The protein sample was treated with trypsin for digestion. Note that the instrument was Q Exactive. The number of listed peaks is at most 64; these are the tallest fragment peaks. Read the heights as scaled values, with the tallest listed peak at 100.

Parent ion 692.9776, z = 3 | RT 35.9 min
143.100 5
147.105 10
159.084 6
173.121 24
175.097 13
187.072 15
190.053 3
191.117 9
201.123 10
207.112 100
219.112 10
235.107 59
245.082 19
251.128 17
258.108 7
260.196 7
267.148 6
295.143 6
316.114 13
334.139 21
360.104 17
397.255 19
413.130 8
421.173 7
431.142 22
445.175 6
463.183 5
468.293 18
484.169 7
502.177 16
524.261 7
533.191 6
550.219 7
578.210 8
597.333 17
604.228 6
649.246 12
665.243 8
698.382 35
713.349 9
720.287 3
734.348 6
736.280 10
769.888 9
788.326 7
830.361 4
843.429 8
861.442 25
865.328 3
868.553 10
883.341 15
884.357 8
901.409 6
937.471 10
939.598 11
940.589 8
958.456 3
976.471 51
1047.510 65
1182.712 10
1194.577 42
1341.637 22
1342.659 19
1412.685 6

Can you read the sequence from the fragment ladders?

Precursor (3+) at m/z 692.9776: neutral mass 2075.911 Da.

We read the y series from the C-terminus, starting from water plus a proton (19.018):
y2 260.196: +241.178 = a gap (could be K + L/I, in either order)
y3 397.255: +137.059 = H
y4 468.293: +71.038 = A
y5 597.333: +129.040 = E
y6 698.382: +101.049 = T
y7 861.442: +163.060 = Y
y8 976.471: +115.029 = D
y9 1047.510: +71.039 = A
y10 1194.577: +147.067 = F
y11 1341.637: +147.060 = F
y12 1412.685: +71.048 = A
Beyond the last y ion, up to the whole peptide (MH+): 664.23 = residues not identified by this step

The b series goes from the N-terminus, and its starting value is a proton (1.007):
b2 235.107: +234.100 = a gap (could be A + Y, or F + S, or H + P, in either order)
b? 421.173: +186.066 = a gap (could be W, or A + D, or E + G, in either order)
b? 550.219: +129.046 = E
b? 665.243: +115.024 = D
b? 736.280: +71.037 = A
b? 883.341: +147.061 = F

These singly charged ions give only part of the sequence: <234.100><186.066>EDAFFADYTEAH<241.178>.

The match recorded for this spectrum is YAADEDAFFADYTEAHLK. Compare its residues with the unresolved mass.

YA accounts for the 234.100 gap (calc. 234.100).
AD accounts for the 186.066 gap (calc. 186.064).
LK accounts for the 241.178 gap (calc. 241.179).
Peptide mass: 2075.911 Da (calculated).

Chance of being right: 99%
Fragment matches: 260.196 [y2], 397.255 [y3], 468.293 [y4], 597.333 [y5], 698.382 [y6], 861.442 [y7], 976.471 [y8], 1047.510 [y9], 524.261 [y9^2], 1194.577 [y10], 1341.637 [y11], 1412.685 [y12], 235.107 [b2], 421.173 [b4], 550.219 [b5], 665.243 [b6], 736.280 [b7], 883.341 [b8], 843.429 [y7-18], 958.456 [y8-18], 865.328 [b8-18], 207.112 [a2], 187.072 [int AD], 191.117 [int AF-28], 219.112 [int AF], 258.108 [int AAD], 267.148 [int FF-28], 295.143 [int FF], 316.114 [int ADE], 334.139 [int DAF], 360.104 [int DED], 431.142 [int ADED], 463.183 [int EDAF]